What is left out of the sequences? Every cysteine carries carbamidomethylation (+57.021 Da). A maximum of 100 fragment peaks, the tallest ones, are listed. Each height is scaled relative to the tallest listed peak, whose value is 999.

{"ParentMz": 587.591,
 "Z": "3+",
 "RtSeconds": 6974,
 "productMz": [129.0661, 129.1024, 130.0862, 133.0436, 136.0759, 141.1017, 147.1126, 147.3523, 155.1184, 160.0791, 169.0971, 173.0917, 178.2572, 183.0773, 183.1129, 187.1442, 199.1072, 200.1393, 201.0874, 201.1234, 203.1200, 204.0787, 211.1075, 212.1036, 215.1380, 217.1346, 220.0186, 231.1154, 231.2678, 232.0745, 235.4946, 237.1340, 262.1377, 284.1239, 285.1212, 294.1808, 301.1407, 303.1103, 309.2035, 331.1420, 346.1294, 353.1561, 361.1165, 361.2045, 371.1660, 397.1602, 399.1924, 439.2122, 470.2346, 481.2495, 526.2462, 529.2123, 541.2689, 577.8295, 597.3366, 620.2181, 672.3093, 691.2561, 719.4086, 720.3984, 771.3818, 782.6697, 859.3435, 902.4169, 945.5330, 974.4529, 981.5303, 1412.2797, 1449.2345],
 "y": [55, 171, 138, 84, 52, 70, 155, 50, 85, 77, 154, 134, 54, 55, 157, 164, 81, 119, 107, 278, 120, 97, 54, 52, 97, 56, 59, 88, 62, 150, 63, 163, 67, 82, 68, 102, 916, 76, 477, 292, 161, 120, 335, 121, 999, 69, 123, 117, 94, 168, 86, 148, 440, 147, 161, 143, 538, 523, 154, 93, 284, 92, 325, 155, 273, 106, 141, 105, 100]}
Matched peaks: 371.17 y3; 470.23 y4; 541.27 y5; 672.31 y6; 771.38 y7; 902.42 y8; 232.07 b2; 331.14 b3; 620.22 b5; 691.26 b6; 859.34 b8; 129.07 y1-H2O; 353.16 y3-H2O; 262.14 y5-H2O++; 133.04 a1; 204.08 a2; 361.12 int CEA; 439.21 int MAVH
Potential peptides:
#1 CAVCEAPAMVMAVHSQ [99%]
Share of listed intensity explained: 41%; Bond coverage: 10 of 15; Protein match: Collagen alpha-1(IV) chain (COL4A1, P02462); Species: Homo sapiens; Observed mass: 1759.751 Da; Order not shown by the fragments: C1-A2, C4-E5, P7-A8, H14-Q16

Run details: Species sampled: Homo sapiens. Recorded for this sample: material: omental adipose tissue; method: label-free, Q Exactive. Fragmentation technique: HCD.